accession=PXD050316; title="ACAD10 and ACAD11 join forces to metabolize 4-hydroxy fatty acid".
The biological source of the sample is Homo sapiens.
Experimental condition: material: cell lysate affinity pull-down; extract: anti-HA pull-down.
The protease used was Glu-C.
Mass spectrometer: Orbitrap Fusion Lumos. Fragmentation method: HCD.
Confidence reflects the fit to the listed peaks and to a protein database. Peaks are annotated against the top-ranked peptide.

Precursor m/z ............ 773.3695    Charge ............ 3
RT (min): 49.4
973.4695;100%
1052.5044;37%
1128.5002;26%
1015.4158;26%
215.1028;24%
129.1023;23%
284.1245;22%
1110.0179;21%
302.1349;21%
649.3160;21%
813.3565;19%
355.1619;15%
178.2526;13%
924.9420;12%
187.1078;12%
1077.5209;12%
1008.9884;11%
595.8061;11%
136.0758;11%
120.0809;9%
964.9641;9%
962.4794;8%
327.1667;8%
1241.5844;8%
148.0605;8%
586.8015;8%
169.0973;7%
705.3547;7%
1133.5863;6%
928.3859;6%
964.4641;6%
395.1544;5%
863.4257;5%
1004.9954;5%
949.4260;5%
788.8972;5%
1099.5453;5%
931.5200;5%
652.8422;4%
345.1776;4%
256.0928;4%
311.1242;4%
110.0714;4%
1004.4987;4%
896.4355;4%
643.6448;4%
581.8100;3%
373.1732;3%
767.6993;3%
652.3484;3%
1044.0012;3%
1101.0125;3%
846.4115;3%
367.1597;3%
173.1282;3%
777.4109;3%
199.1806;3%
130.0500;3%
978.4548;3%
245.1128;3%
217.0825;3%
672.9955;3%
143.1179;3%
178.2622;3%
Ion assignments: 148.0605 [y1 +E], 311.1242 [y2 +Y], 813.3565 [y6], 928.3859 [y7 +D], 1015.4158 [y8 +S], 1128.5002 [y9 +L], 1241.5844 [y10 +I], 777.4109 [y13++ +LAK], 896.4355 [y15++ +TD[+21.9819]], 924.9420 [y16++ +G], 973.4695 [y17++ +P], 1008.9884 [y18++ +A], 672.9955 [y18+++], 1052.5044 [y19++ +S], 1110.0179 [y20++ +D], 215.1028 [b2 +VD], 302.1349 [b3 +S], 373.1732 [b4 +A], 949.4260 [b10], 1077.5209 [b11 +K], 595.8061 [b12++ +I], 652.3484 [b13++ +L], 1004.4987 [b19++], 130.0500 [y1-H2O], 964.4641 [y17-H2O++], 964.9641 [y17-NH3++], 1101.0125 [y20-H2O++], 284.1245 [b3-H2O], 355.1619 [b4-H2O], 586.8015 [b12-H2O++], 187.1078 [a2], 345.1776 [a4], 767.6993 [p-NH3+++], 169.0973 [int AP], 327.1667 [int APGT], 136.0758 [imm(Y)], 1004.9954 [b19++ isotope]
Top hit: VDSAPGTDLAKILSDMRSQYE plus a sodium ion in place of a proton (+21.982 Da), site not determined (0.90)
Organism: Homo sapiens
Precursor neutral mass: 2317.087 Da